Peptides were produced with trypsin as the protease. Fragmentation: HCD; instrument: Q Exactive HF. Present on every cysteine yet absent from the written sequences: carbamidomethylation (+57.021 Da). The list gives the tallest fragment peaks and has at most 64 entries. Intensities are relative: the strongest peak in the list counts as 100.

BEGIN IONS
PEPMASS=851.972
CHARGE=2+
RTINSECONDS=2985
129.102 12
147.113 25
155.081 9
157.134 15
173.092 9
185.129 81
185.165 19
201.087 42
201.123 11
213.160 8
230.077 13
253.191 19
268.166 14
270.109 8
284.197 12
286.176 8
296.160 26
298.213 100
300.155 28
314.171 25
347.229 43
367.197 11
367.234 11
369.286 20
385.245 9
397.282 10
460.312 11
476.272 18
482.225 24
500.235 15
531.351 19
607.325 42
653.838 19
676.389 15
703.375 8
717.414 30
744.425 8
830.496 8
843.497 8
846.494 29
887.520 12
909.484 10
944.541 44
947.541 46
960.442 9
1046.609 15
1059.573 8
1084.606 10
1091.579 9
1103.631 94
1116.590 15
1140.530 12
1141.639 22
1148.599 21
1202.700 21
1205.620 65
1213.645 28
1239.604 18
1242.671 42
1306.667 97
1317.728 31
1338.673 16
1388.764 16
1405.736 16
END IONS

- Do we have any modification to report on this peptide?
  Yes, it has oxidation on M8.

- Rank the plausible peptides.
  IALVTGGM(+15.99)GGLGEAISIK (0.99)

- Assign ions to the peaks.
  y1-H2O+ 129.10
y1+ 147.11
a2+ 157.13
internal-EA-CO 173.09
b2+ 185.13
internal-LV-CO 185.17
internal-EA 201.09
internal-VT 201.12
internal-LV 213.16
internal-ALV 284.20
internal-EAI-H2O 296.16
b3+ 298.21
internal-LGE 300.16
internal-EAI 314.17
y3+ 347.23
a4+ 369.29
internal-ALVT 385.25
b4+ 397.28
y4+ 460.31
y5+ 531.35
y14++ 653.84
y15++ 703.38
y7+ 717.41
y8+ 830.50
y9+ 887.52
y10+ 944.54
y12-CH4SO+ 1084.61
y11+ 1091.58
y12+ 1148.60
y13+ 1205.62
y14-CH4SO+ 1242.67
y14+ 1306.67
y15+ 1405.74

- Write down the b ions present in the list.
  b2, b3 and b4.